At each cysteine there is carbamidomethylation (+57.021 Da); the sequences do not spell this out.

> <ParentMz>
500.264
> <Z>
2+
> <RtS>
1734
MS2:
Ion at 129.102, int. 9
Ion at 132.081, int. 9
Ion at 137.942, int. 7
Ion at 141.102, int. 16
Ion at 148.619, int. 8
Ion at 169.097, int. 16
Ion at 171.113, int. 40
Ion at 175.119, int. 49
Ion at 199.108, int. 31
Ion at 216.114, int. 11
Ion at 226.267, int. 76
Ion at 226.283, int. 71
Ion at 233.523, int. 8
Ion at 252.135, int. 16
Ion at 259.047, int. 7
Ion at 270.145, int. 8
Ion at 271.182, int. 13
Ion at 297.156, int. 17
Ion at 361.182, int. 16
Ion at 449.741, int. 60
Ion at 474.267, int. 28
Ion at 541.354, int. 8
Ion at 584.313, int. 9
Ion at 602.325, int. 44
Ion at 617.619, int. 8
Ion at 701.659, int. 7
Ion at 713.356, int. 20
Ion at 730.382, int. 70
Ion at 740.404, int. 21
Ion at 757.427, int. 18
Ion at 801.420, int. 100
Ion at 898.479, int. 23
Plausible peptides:
1) TPAQQIADR	0.99
Modifications: none; Molecular formula: C41H70N14O15; Explained intensity: 67%; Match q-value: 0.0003; Precursor neutral mass: 998.513 Da
Fragment matches: [(175.12, "y1"), (361.18, "y3"), (474.27, "y4"), (602.33, "y5"), (730.38, "y6"), (801.42, "y7"), (898.48, "y8"), (449.74, "y8 2+"), (199.11, "b2"), (270.15, "b3"), (584.31, "y5-H2O"), (713.36, "y6-NH3"), (252.14, "b3-H2O"), (171.11, "a2"), (141.10, "internal PA-CO"), (169.10, "internal PA"), (297.16, "internal PAQ")]

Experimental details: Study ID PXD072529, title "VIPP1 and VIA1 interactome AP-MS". The study covers Synechocystis sp. PCC 6803 and Chlamydomonas reinhardtii. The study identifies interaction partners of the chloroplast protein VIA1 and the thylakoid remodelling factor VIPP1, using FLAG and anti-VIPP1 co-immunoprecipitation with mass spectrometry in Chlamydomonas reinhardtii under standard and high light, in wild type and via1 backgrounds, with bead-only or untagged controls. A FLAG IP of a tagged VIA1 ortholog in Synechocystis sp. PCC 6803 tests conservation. Digitonin lysis, anti-VIPP1 (Protein A Dynabeads) or anti-FLAG M2 immunoprecipitation, SDS-PAGE, in-gel reduction, alkylation and trypsin digestion; nano-LC C18 with Orbitrap Exploris 480 FAIMS DDA or Orbitrap Astral DIA. Sample details: extract: co-immunoprecipitation eluate, in-gel trypsin digest. Proteolytic enzyme: trypsin. Fragment ions were generated by HCD.